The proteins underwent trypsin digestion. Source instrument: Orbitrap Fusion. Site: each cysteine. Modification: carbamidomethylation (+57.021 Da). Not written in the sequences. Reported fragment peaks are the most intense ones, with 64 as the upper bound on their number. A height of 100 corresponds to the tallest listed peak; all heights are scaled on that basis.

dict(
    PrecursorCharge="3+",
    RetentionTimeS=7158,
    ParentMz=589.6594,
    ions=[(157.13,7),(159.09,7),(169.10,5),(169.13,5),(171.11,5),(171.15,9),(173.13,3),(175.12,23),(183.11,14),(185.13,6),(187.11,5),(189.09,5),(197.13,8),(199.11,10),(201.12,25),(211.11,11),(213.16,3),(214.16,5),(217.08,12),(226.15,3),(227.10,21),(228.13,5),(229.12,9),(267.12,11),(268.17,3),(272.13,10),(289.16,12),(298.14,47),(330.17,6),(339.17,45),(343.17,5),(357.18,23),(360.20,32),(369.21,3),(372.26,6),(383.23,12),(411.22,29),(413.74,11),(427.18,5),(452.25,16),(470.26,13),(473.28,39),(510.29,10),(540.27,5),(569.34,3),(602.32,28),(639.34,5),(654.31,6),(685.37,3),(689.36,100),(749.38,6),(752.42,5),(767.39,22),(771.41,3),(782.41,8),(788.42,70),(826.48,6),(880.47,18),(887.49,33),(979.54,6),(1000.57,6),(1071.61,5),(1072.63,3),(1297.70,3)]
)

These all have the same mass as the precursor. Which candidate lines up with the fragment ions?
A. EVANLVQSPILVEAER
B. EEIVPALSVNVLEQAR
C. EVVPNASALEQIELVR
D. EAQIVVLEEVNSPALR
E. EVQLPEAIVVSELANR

E
Per candidate, the matched b and y ions number 2 for A, 3 for B, 2 for C, 1 for D and 17 for E.

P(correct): 0.99
Annotated peaks: 157.13 internal AI-CO; 169.10 internal VS-H2O; 175.12 y1; 185.13 internal AI; 187.11 internal VS; 189.09 internal SE-CO; 199.11 internal PE-CO; 201.12 a2; 211.11 b2-H2O; 213.16 internal IV; 217.08 internal SE; 227.10 internal PE; 228.13 internal VQ; 229.12 b2; 272.13 y2-NH3; 289.16 y2; 298.14 internal PEA; 330.17 internal SEL; 339.17 b3-H2O; 343.17 y3-NH3; 357.18 b3; 360.20 y3; 411.22 internal LPEA; 452.25 b4-H2O; 470.26 b4; 473.28 y4; 510.29 internal PEAIV; 602.32 y5; 689.36 y6; 749.38 b7-H2O; 767.39 b7; 788.42 y7; 880.47 b8; 887.49 y8; 979.54 b9; 1000.57 y9; 1071.61 y10; 1297.70 y12